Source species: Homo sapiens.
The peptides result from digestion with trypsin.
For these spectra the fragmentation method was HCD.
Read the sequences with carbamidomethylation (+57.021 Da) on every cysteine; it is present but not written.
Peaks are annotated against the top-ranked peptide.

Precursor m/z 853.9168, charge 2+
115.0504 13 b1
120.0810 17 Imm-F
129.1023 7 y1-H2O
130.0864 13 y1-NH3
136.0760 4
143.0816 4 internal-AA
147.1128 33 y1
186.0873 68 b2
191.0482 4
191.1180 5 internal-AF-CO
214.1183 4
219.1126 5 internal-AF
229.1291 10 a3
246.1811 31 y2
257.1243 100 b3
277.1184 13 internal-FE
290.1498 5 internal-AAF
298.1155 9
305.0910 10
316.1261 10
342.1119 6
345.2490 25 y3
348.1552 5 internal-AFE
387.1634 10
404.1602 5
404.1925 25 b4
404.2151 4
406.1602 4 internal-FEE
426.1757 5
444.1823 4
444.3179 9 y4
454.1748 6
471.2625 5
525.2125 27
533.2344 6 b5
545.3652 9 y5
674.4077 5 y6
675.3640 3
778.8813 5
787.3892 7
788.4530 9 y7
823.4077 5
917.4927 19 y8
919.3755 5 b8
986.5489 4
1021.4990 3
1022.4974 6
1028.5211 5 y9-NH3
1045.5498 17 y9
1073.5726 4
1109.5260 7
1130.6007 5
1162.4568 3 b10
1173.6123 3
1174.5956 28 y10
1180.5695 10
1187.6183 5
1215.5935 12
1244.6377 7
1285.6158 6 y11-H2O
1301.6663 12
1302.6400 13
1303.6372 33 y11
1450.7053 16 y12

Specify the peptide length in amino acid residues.
Residue count: 15.

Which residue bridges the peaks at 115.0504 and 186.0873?
Taking the difference yields 71.0369, in agreement with alanine (A), residue mass 71.0371.

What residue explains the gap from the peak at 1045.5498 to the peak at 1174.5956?
The spacing comes out at 129.0458. That corresponds to glutamate (E), residue mass 129.0426.

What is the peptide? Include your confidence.
[+43.0058]-AAAFEEQENETVVVK (firm)

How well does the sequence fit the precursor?
The error is +1.8 ppm, given a calculated m/z of 853.9152.

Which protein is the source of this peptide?
Talin-1 (TLN1, Q9Y490), residues 2477 to 2491.

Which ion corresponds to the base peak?
The ion b3 accounts for m/z 257.1243: the first 3 residues (AAA), charge 1+.

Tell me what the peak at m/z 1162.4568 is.
You are looking at b10 at m/z 1162.4568, which corresponds to the first 10 residues (AAAFEEQENE), charge 1+.